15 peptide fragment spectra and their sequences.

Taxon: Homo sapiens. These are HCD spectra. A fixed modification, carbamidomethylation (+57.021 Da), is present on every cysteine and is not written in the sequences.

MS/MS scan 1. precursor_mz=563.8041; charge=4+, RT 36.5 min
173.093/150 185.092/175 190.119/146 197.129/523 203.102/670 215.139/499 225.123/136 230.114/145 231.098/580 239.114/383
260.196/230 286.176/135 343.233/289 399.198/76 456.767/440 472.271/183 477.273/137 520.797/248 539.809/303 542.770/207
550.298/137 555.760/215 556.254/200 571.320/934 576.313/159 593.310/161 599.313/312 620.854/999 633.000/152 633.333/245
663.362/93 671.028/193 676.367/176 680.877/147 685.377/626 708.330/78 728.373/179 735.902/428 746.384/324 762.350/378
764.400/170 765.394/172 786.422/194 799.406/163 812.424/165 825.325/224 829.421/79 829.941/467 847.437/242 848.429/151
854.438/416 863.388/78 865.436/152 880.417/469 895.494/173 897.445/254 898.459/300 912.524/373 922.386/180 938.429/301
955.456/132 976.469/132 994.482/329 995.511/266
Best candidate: ELLTHSTTEVTQPRTNTPVK [99%]
Mods: none
Protein's organism: Homo sapiens
Peak identities:
185.092  int TT-H2O
197.129  int PV
203.102  int TT
215.139  a2
225.123  b2-H2O
230.114  int TQ
231.098  int TE
239.114  int TH
343.233  y3
456.767  y8++
520.797  y9++
571.320  y10++
576.313  b5-H2O
599.313  y16+++
620.854  y11++
633.000  y17+++
633.333  y17+++ 13C
676.367  y12-H2O++
685.377  y12++
735.902  y13++
764.400  b7-H2O
786.422  y14++
829.941  y15++
865.436  b8-H2O
895.494  y8-NH3
898.459  y16++
912.524  y8
994.482  b9-H2O
995.511  b18-NH3++

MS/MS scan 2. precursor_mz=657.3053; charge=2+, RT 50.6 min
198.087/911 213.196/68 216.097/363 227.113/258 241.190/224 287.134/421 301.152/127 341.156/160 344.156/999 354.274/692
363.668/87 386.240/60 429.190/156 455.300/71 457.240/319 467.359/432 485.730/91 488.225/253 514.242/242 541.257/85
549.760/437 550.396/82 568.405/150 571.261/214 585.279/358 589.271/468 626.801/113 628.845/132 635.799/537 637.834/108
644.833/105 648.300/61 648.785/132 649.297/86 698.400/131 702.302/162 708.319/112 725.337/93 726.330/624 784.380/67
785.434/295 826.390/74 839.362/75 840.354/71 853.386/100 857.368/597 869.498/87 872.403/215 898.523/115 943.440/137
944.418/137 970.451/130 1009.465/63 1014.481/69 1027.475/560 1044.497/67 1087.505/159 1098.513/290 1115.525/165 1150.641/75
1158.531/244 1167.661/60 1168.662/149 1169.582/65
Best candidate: [Carbamyl]-TAAGLMHTFNAH [99%]
Mods: carbamylation on the N-terminus
Peak identities:
198.087  b2-H2O
216.097  b2
227.113  y2
287.134  b3
341.156  y3
344.156  b4
363.668  y6++
429.190  y7++
457.240  b5
485.730  y8++
488.225  y4
514.242  y9++
549.760  y10++
571.261  y5-H2O
585.279  y11++
589.271  y5
648.300  parent-H2O++
648.785  parent-NH3++
708.319  y6-H2O
725.337  b7
726.330  y6
826.390  b8
839.362  y7-H2O
857.368  y7
970.451  y8
1009.465  y9-H2O
1027.475  y9
1087.505  b10
1098.513  y10
1158.531  b11

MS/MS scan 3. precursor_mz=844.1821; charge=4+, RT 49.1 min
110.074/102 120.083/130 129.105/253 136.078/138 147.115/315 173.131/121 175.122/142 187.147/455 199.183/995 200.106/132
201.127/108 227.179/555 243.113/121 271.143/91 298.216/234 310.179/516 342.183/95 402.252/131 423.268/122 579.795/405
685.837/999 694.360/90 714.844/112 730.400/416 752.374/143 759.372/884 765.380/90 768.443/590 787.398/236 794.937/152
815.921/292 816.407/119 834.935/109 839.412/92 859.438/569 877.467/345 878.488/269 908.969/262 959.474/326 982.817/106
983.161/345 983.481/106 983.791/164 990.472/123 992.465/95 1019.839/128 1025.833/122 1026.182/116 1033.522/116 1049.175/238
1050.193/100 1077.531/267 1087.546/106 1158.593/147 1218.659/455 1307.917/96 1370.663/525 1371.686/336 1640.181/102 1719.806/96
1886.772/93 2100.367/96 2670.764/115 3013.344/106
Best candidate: [Acetyl]-GNEVFLAKLIAQACVSIFPDSGHFNVDNIR [90%]
Mods: acetylation on the N-terminus
Protein's organism: Homo sapiens
Peak identities:
110.074  Imm-H
120.083  Imm-F
175.122  y1
271.143  int AQA
298.216  int LIA
402.252  y3
579.795  y10++
685.837  y12++
730.400  y6
759.372  y13++
787.398  y21+++
815.921  y14++
859.438  y15++
877.467  y7
908.969  y16++
1158.593  y10
1370.663  y12

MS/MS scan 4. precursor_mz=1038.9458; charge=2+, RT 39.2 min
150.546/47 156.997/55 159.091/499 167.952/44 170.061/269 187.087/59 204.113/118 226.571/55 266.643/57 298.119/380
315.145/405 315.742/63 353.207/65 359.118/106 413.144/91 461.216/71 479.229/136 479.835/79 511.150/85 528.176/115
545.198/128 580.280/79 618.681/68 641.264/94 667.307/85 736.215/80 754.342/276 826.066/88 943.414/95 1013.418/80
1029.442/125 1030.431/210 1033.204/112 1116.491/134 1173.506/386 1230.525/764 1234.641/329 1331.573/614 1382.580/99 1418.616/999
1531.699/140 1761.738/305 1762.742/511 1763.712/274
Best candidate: WQDDLSTGGSSSTSSTCTKA selected as M+1 [90%]
Mods: only the fixed ones
Protein's organism: Homo sapiens
Peak identities:
159.091  Imm-W
298.119  b2-NH3
315.145  b2
359.118  int QDD
413.144  b3-NH3
461.216  y4-H2O
479.229  y4
528.176  b4-NH3
545.198  b4
580.280  y5
641.264  b5-NH3
667.307  y6
754.342  y7
1029.442  y10
1116.491  y11
1173.506  y12
1230.525  y13
1331.573  y14
1418.616  y15
1531.699  y16
1761.738  y18
1762.742  y18 13C

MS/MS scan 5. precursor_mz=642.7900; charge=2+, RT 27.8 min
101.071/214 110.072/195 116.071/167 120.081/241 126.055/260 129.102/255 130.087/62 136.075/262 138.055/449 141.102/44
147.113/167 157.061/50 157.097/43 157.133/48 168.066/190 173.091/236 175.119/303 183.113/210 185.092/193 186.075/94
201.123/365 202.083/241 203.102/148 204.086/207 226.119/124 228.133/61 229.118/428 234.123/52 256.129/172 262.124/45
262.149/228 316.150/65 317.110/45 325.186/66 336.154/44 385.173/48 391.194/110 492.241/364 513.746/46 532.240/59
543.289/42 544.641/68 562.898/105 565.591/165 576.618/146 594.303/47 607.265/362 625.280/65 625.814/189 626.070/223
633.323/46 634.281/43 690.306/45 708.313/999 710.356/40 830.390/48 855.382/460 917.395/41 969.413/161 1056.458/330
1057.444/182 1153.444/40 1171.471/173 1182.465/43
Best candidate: LDSNFTDTESR [99%]
Mods: none
Protein's organism: Homo sapiens
Peak identities:
120.081  Imm-F
175.119  y1
201.123  a2
202.083  int SN
229.118  b2
262.149  y2
316.150  b3
317.110  int DSN
391.194  y3
492.241  y4
607.265  y5
634.281  parent-NH3++
690.306  y6-H2O
708.313  y6
855.382  y7
969.413  y8
1056.458  y9
1171.471  y10

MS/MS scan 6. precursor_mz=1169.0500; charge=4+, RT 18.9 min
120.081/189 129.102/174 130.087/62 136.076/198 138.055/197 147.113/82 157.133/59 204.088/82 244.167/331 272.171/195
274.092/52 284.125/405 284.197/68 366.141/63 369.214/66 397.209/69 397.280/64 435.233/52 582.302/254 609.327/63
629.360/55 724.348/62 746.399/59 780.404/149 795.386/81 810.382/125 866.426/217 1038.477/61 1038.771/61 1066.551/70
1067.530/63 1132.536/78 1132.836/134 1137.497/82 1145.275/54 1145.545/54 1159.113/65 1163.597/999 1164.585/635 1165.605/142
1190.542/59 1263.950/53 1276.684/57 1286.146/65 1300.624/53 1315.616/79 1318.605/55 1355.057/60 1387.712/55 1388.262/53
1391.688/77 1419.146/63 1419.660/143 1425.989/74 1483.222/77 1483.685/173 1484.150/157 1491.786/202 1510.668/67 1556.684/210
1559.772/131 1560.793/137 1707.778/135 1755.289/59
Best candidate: [Carbamyl]-KLKECCEKPLLEKSHCIAEVENDEMPADLPSLAADFVESK [90%]
Mods: carbamylation on the N-terminus
Protein's organism: Homo sapiens
Peak identities:
120.081  Imm-F
129.102  y1-H2O
130.087  y1-NH3
147.113  y1
284.125  int PAD
369.214  int PSLA
397.209  int PADL
582.302  y11++
609.327  y5
724.348  y6
780.404  y15++
795.386  y7
866.426  y8
1066.551  y10
1163.597  y11
1276.684  y12
1391.688  y13
1419.146  b23-NH3++
1483.222  b24-H2O++
1483.685  b24-NH3++
1559.772  y15

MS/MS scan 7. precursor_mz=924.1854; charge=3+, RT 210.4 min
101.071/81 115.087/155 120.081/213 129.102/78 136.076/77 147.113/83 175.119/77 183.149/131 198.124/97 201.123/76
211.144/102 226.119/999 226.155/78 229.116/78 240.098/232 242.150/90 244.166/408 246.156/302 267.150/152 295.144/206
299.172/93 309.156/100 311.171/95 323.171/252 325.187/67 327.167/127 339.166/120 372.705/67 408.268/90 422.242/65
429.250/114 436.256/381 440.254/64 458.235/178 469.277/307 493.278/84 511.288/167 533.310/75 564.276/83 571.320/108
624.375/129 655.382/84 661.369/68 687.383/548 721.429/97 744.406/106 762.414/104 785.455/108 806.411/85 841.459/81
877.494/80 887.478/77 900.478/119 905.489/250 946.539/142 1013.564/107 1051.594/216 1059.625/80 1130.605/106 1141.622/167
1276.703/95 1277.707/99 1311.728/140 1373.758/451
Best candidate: [Gln->pyro-Glu]-QQVPQPIPQTLALPPQPLWSVPQPK [90%]
Mods: cyclisation to pyroglutamate on the N-terminus
Protein's organism: Homo sapiens
Peak identities:
101.071  Imm-Q
129.102  y1-H2O
147.113  y1
226.155  y2-H2O
240.098  b2
244.166  y2
309.156  int PQT-H2O
311.171  a3
323.171  int PQP
325.187  int QVP
327.167  int PQT
339.166  b3
422.242  int VPQP
436.256  int PQPI
469.277  y4
511.288  int PQTLA
533.310  int PQPIP
564.276  b5
624.375  int PQTLAL
655.382  y6
661.369  int PQPIPQ
687.383  y12++
841.459  y7
1051.594  y9
1276.703  y11
1277.707  y11 13C
1373.758  y12

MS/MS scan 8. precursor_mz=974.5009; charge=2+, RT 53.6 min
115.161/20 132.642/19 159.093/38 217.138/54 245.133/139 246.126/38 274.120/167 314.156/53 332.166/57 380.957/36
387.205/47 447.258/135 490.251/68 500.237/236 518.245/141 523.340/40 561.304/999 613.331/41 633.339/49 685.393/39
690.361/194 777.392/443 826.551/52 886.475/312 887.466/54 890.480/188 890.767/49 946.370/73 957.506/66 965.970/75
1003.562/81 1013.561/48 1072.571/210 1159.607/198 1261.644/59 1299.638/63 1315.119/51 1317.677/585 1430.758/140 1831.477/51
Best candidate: MISWIGTSVSPLDPSTTR [90%]
Mods: none
Protein's organism: Homo sapiens
Peak identities:
159.093  Imm-W
217.138  a2
245.133  b2
246.126  int SW-CO
274.120  int SW
314.156  b3-H2O
332.166  b3
387.205  int ISW
490.251  a4
500.237  b4-H2O
518.245  b4
561.304  y5
886.475  y8
1072.571  y10
1159.607  y11
1317.677  y13
1430.758  y14

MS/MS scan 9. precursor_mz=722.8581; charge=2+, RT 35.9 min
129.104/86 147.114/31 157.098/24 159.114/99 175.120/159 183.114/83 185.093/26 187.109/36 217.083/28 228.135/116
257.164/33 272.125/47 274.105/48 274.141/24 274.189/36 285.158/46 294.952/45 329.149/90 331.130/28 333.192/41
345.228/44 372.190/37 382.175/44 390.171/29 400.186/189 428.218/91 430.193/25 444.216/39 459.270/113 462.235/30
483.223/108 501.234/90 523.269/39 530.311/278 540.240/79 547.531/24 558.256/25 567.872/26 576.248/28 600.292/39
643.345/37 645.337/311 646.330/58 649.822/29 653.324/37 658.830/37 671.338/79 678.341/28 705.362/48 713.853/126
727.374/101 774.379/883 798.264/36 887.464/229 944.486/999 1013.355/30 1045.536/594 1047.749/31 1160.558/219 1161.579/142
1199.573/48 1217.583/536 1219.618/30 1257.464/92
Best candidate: AGVGDTGIEDANAVR [99%]
Mods: none
Protein's organism: Homo sapiens
Peak identities:
129.104  int GV-CO
157.098  int GV
175.120  y1
217.083  int DT
228.135  b3
257.164  y2-NH3
272.125  int VGD
274.105  int GDT
274.189  y2
285.158  b4
329.149  int GVGD
331.130  int GDTG
345.228  y3
372.190  a5
382.175  b5-H2O
400.186  b5
459.270  y4
483.223  b6-H2O
501.234  b6
523.269  y10++
530.311  y5
540.240  b7-H2O
558.256  b7
600.292  y12-H2O++
643.345  a8
645.337  y6
649.822  y13-H2O++
653.324  b8-H2O
658.830  y13++
671.338  b8
678.341  y14-H2O++
713.853  parent-H2O++
774.379  y7
887.464  y8
944.486  y9
1045.536  y10
1160.558  y11
1199.573  y12-H2O
1217.583  y12

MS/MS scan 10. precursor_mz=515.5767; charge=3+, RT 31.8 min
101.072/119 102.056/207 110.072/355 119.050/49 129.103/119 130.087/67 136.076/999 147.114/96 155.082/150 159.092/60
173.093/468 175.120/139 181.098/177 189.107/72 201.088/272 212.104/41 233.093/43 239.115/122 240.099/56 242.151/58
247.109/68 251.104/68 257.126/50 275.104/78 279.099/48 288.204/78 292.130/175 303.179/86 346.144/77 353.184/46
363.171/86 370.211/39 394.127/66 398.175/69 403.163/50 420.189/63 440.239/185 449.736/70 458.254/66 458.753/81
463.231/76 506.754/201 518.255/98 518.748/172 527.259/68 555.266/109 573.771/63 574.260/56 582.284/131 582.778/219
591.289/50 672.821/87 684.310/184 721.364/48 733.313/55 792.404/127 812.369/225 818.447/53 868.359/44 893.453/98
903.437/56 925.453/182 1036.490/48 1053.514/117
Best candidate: AEYQQLQEDHQR [99%]
Mods: none
Protein's organism: Homo sapiens
Peak identities:
101.072  Imm-Q
102.056  Imm-E
110.072  Imm-H
136.076  Imm-Y
173.093  a2
175.120  y1
201.088  b2
242.151  int QL
257.126  int QQ
292.130  int YQ
303.179  y2
346.144  b3-H2O
370.211  int QQL
398.175  y6-NH3++
420.189  int YQQ
440.239  y3
463.231  y7++
518.255  y8-H2O++
518.748  y8-NH3++
527.259  y8++
555.266  y4
582.284  y9-H2O++
582.778  y9-NH3++
591.289  y9++
672.821  y10++
684.310  y5
812.369  y6
925.453  y7
1036.490  y8-NH3
1053.514  y8

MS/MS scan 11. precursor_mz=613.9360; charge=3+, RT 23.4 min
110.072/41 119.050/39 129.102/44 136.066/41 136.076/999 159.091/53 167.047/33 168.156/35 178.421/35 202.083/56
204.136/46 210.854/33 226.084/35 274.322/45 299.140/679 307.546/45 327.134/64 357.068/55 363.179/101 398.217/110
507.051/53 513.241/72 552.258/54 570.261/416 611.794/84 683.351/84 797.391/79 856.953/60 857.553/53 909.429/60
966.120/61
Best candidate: YYSNSANDQNLGN[Deamidated]GHGK [90%]
Mods: deamidation on N13
Protein's organism: Homo sapiens
Peak identities:
110.072  Imm-H
129.102  y1-H2O
136.076  Imm-Y
202.083  int SN
204.136  y2
299.140  a2
327.134  b2
398.217  y4
513.241  y5
570.261  y6
683.351  y7
797.391  y8

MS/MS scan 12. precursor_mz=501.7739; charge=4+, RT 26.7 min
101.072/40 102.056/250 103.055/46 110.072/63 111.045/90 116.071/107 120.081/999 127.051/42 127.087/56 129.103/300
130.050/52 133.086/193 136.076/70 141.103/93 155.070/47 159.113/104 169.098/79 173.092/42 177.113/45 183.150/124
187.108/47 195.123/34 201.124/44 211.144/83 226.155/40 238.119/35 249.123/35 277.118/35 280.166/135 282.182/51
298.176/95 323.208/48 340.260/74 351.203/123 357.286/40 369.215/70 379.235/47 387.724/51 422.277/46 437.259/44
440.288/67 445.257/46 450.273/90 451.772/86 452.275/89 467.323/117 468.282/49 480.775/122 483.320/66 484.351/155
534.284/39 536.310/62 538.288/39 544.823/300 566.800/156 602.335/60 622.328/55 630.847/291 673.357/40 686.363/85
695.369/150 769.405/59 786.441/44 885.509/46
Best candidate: APLSVFEGDSVVLRCRAK [99%]
Mods: only the fixed ones
Protein's organism: Homo sapiens
Peak identities:
102.056  Imm-E
120.081  Imm-F
129.103  y1-H2O
141.103  a2
159.113  int SV-CO
169.098  b2
183.150  int PL-CO
187.108  int SV
201.124  y2-NH3
211.144  int PL
249.123  int FE-CO
277.118  int FE
280.166  int PLS-H2O
282.182  b3
298.176  int PLS
351.203  b4-H2O
369.215  b4
440.288  a5
450.273  b5-H2O
451.772  y7++
452.275  y7++ 13C
468.282  b5
534.284  y4
536.310  y9-NH3++
544.823  y9++
602.335  y10++
630.847  y11++
673.357  y5-NH3
686.363  y12-H2O++
695.369  y12++
786.441  y6-NH3
885.509  y7-NH3

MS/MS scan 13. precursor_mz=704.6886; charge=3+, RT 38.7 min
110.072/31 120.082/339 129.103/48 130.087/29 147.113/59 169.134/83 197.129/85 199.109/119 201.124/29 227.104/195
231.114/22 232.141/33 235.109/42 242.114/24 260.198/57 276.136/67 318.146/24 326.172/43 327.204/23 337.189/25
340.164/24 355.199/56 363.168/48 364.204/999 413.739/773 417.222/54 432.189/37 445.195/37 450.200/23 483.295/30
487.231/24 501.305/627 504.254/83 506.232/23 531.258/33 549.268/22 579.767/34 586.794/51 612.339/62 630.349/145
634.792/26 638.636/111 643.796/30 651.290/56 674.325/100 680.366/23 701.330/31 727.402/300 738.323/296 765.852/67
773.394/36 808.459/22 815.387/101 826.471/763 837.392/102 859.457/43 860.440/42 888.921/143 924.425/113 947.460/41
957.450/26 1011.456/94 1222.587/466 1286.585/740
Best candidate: SAIVGGGKRGAFSSVSM[Oxidation]SGGAGR [90%]
Mods: oxidation on M17
Protein's organism: Homo sapiens
Peak identities:
120.082  Imm-F
232.141  y2
276.136  int GAF
327.204  int IVGG
363.168  int GAFS
417.222  y5
487.231  y6-NH3
504.254  y6
506.232  y11++
579.767  y12++
634.792  y14-H2O++
643.796  y14++
651.290  y7
674.325  y8-CH4SO
738.323  y8
773.394  y9-CH4SO
837.392  y9
924.425  y10
947.460  y11-CH4SO
1011.456  y11
1222.587  y14-CH4SO
1286.585  y14

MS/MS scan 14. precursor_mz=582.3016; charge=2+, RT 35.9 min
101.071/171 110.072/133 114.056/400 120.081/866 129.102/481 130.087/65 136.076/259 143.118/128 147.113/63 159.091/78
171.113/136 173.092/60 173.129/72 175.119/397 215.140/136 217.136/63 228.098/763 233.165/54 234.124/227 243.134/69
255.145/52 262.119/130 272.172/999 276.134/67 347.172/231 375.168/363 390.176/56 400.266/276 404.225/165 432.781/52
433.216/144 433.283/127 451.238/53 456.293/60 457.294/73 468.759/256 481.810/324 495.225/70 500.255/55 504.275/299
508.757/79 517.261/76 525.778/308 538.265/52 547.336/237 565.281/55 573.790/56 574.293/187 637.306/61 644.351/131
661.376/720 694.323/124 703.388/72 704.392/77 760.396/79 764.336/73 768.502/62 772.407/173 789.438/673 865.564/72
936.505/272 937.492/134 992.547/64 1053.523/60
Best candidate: [Acetyl]-ANFQNFKPR [99%]
Mods: acetylation on the N-terminus
Protein's organism: Homo sapiens
Peak identities:
101.071  Imm-Q
114.056  b1
120.081  Imm-F
175.119  y1
228.098  b2
234.124  int NF-CO
255.145  y2-NH3
262.119  int NF
272.172  y2
276.134  int FQ
347.172  a3
375.168  b3
390.176  int NFQ
400.266  y3
468.759  y7++
517.261  y8-NH3++
525.778  y8++
547.336  y4
573.790  parent-NH3++
644.351  y5-NH3
661.376  y5
764.336  b6
772.407  y6-NH3
789.438  y6
936.505  y7

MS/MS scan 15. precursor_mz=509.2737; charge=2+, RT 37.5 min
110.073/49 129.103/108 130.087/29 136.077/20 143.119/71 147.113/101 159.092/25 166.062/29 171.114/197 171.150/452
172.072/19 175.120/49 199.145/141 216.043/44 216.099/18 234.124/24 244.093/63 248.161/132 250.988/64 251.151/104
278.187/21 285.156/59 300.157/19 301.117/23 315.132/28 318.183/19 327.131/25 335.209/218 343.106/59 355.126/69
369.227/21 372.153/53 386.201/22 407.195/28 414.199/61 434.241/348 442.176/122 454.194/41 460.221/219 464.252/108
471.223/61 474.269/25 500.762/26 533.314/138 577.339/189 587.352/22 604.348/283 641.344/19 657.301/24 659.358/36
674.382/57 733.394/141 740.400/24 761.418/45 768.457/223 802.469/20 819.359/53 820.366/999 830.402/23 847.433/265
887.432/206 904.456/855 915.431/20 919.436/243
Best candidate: IGNEAVWTK [99%]
Mods: none
Protein's organism: Homo sapiens
Peak identities:
129.103  y1-H2O
130.087  y1-NH3
143.119  a2
147.113  y1
159.092  Imm-W
171.114  b2
172.072  int GN
216.099  int NE-CO
244.093  int NE
248.161  y2
285.156  b3
300.157  int EAV
301.117  int GNE
315.132  int NEA
372.153  int GNEA
414.199  b4
434.241  y3
500.762  parent-NH3++
533.314  y4
604.348  y5
733.394  y6
830.402  y7-NH3
847.433  y7
887.432  y8-NH3
904.456  y8